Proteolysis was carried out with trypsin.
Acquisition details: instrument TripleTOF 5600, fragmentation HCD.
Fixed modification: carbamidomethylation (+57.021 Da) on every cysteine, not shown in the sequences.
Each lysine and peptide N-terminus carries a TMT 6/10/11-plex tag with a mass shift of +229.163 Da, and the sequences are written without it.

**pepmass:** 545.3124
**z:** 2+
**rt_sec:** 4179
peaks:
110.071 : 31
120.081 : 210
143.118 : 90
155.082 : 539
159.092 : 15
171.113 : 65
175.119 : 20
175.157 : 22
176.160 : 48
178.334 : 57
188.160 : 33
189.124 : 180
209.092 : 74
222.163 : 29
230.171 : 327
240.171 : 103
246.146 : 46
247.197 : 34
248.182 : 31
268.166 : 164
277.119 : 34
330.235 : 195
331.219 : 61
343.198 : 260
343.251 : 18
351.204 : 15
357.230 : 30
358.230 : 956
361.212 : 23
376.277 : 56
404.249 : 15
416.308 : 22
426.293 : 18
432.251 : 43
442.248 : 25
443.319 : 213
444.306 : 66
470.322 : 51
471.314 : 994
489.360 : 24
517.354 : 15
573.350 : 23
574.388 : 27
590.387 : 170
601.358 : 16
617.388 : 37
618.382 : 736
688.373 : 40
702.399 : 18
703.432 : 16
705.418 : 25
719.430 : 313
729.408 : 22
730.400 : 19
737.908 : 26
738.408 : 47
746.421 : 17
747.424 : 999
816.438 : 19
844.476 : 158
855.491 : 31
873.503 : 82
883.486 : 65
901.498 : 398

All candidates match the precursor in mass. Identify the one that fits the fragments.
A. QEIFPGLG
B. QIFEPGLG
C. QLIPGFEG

Chosen: B (QIFEPGLG).

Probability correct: 99%
Matched peaks:
ion	m/z
imm F	120.081
internal-PG	155.082
y2-H2O	171.113
y2	189.124
intact tag	230.171
y3	246.146
internal-PGL	268.166
internal-FE	277.119
a1	330.235
y4	343.198
b1	358.230
a2	443.319
b2	471.314
a3	590.387
b3-NH3	601.358
b3	618.382
a4	719.430
b4-H2O	729.408
b4-NH3	730.400
b4	747.424
b5	844.476
a6	873.503
b6-H2O	883.486
b6	901.498